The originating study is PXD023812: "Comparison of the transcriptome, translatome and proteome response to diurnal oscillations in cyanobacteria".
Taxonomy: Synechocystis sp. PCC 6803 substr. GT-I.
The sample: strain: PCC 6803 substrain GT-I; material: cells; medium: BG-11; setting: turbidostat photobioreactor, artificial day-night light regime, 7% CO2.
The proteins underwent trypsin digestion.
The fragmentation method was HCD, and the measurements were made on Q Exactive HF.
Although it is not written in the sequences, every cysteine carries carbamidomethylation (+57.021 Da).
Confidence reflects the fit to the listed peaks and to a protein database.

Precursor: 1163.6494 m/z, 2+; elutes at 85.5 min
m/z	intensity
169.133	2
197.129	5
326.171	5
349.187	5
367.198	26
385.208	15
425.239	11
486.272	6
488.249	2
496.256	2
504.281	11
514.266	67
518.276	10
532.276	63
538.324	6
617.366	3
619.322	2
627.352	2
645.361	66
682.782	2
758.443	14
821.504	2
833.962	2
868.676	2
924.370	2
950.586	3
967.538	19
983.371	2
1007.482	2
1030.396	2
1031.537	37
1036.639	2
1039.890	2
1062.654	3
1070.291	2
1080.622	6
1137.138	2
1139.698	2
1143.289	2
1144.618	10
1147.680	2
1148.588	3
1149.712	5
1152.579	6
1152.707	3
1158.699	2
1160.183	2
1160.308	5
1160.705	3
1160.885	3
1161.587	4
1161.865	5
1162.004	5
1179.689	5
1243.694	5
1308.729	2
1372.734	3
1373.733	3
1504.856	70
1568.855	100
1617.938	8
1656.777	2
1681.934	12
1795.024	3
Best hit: (+26.02)-LGSTFLLPVEVIPMALTPVM(+15.99)R
Confidence: good
Bonds covered: 11 of 20
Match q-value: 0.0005
Protein match: Ribose-5-phosphate isomerase A (rpiA, Q55766)
Position in protein: 134-154
Neutral mass: 2325.284 Da
Order taken from the database: L1-G2, S3-T4, P8-V9, P13-L16, P18-R21
Peak assignments: [(1568.855, "y14"), (1504.856, "y14-CH4SO"), (514.266, "b5-H2O"), (645.361, "b6"), (532.276, "b5"), (1031.537, "y9"), (367.198, "b4-H2O"), (967.538, "y9-CH4SO"), (385.208, "b4"), (758.443, "b7"), (1681.934, "y15"), (425.239, "int. PVEV"), (504.281, "a5"), (1144.618, "y10"), (518.276, "y4"), (1617.938, "y15-CH4SO"), (538.324, "int. PVEVI"), (1080.622, "y10-CH4SO"), (326.171, "int. PVE"), (197.129, "b2"), (1179.689, "y11-CH4SO"), (1243.694, "y11"), (1373.733, "y12 iso1"), (1372.734, "y12"), (617.366, "a6"), (1795.024, "y16"), (619.322, "y5"), (169.133, "a2"), (1308.729, "y12-CH4SO"), (627.352, "b6-H2O")]